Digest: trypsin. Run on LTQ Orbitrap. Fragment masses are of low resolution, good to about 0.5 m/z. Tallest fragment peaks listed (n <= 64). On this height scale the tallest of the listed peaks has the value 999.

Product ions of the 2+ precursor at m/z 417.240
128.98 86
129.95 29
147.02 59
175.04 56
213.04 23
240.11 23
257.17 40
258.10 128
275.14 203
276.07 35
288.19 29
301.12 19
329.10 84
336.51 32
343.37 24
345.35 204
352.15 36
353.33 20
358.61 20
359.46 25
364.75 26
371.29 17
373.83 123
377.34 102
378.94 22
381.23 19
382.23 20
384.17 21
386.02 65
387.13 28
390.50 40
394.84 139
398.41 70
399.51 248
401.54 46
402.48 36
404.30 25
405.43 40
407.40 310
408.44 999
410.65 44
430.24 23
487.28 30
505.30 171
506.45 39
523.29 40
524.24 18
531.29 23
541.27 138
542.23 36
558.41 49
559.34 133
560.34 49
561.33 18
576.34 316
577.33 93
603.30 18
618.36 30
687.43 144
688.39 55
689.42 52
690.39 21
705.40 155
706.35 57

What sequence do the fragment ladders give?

The precursor, m/z 417.240 with charge state 2+, has neutral mass 832.465 Da.

y ions in order from the C-terminus, measured from water plus a proton (19.018):
y1 147.02: +128.00 = K/Q
y2 275.14: +128.12 = K/Q
y3 404.30: +129.16 = E
y4 505.30: +101.00 = T
y5 576.34: +71.04 = A
The whole peptide (MH+) lies 257.13 above the last y ion, matching perhaps A + W, or C(+57.02) + P, or E + K/Q, or R + T (order unknown)

Starting from a proton (1.007), the b series reads from the N-terminus:
b ion 258.10: +257.09 = perhaps A + W, or C(+57.02) + P, or E + K/Q, or R + T (order unknown)
b ion 329.10: +71.00 = A
b ion 430.24: +101.14 = T
b ion 559.34: +129.10 = E
b ion 687.43: +128.09 = K/Q
Final b -> MH+ less water: 128.03 = K/Q

From these steps alone: <257.09>ATE(K/Q)(K/Q).

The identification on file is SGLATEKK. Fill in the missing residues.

SGL accounts for the 257.09 gap (calc. 257.138).
Its calculated mass is 832.465 Da, and the precursor gives 832.465.

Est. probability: 99%
Ion assignments: 128.98 y1-H2O+; 147.02 y1+; 240.11 b3-H2O+; 257.17 y2-H2O+; 258.10 b3+; 275.14 y2+; 329.10 b4+; 345.35 y6++; 373.83 y7++; 404.30 y3+; 408.44 parent-H2O++; 430.24 b5+; 487.28 y4-H2O+; 505.30 y4+; 506.45 y4+ 13C; 541.27 b6-H2O+; 542.23 b6-H2O+ 13C; 558.41 y5-H2O+; 559.34 b6+; 560.34 b6+ 13C; 576.34 y5+; 577.33 y5+ 13C; 687.43 b7+; 688.39 b7+ 13C